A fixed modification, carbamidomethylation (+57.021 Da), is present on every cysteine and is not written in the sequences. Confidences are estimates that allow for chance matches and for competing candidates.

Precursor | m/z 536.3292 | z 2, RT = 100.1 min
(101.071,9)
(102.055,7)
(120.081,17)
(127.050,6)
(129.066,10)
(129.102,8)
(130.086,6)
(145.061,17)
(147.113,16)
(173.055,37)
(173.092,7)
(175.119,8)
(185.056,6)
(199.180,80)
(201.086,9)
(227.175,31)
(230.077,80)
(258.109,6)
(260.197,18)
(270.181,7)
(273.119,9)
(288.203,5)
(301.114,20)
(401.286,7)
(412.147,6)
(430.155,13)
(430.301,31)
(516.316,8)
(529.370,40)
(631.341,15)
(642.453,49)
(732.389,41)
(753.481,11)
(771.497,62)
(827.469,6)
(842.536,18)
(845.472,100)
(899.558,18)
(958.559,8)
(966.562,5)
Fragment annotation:
- 175.119: y1
- 288.203: y2
- 401.286: y3
- 516.316: y4
- 631.341: y5
- 732.389: y6
- 845.472: y7
- 958.559: y8
- 227.175: b2
- 827.469: y7-H2O
- 199.180: a2
Peptide candidates: {"LILTDDLIR": "90%"}
Modifications: none | Elemental formula: C48H86N12O15 | Monoisotopic mass: 1070.6336 Da | Error: +9.6 ppm | Cleavages seen: 8 of 8 | Measured neutral mass: 1070.644 Da | Residues the ladder does not order: none
Probably co-isolated: DGGAEIVGLLK, charge 2, m/z 536.30; its peaks: y1 147.113, b2 173.055, b3 230.077, y2 260.197, b4 301.114, b5 430.155, y4 430.301, y5 529.370, y6 642.453, y7 771.497, y8 842.536, y9 899.558

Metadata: Digestion was done with trypsin. Instrument: Orbitrap Exploris 480 (fragmentation by HCD).